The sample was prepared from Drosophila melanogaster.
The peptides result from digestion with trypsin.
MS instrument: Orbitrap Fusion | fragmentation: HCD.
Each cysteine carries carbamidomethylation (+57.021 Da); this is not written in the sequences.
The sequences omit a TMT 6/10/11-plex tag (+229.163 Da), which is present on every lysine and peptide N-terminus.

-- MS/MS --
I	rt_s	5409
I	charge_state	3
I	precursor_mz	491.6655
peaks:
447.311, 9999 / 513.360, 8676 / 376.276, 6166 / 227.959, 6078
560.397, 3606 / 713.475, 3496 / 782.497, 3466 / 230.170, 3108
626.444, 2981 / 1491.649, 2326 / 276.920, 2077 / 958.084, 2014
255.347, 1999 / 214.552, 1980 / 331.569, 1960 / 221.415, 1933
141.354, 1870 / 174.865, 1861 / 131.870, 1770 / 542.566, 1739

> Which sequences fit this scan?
{"LVALSSLLAK": "99%"}

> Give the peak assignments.
376.28 y1, 447.31 y2, 560.40 y3, 513.36 b3, 626.44 b4, 713.48 b5, 782.50 b6-H2O, 230.17 whole tag

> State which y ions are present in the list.
y1, y2 and y3.